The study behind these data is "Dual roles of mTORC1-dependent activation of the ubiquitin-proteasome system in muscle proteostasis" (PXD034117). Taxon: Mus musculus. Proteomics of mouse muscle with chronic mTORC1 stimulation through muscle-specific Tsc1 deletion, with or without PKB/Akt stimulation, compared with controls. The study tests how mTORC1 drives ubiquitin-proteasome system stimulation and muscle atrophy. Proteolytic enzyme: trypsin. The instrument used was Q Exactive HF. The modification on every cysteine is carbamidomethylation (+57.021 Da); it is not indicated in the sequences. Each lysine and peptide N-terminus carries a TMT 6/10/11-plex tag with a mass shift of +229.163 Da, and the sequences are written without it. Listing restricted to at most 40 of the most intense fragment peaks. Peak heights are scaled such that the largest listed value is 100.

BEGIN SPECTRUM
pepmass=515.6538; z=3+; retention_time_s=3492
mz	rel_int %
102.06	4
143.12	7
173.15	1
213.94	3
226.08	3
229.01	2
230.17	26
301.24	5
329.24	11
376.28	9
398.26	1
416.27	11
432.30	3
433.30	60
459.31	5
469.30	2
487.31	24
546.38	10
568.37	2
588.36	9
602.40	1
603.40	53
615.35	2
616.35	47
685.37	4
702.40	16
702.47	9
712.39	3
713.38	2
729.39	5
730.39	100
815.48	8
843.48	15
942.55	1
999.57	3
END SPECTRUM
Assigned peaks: y(1) +K 376.28, y(2) +G 433.30, y(3) +I 546.38, y(4) +G 603.40, y(5) +V 702.47, b(1) +V 329.24, b(2) +S 416.27, b(3) +A 487.31, b(4) +E 616.35, b(5) +N 730.39, b(6) +I 843.48, b(7) +V 942.55, b(8) +G 999.57, b(2)-H2O 398.26, b(3)-H2O 469.30, b(5)-H2O 712.39, a(1) 301.24, a(3) 459.31, a(4) 588.36, a(5) 702.40, a(6) 815.48, immonium E 102.06, tag ion 230.17
Match: VSAENIVGIGK, probability 99%
Modified residues: only the fixed ones
Chemical formula: C63[13C]8H123N15[15N]2O20
Mass error: +3.6 ppm
Matched intensity: 93%
Backbone bonds with an ion: 10 of 10
Protein match: Titin (Ttn, A2ASS6)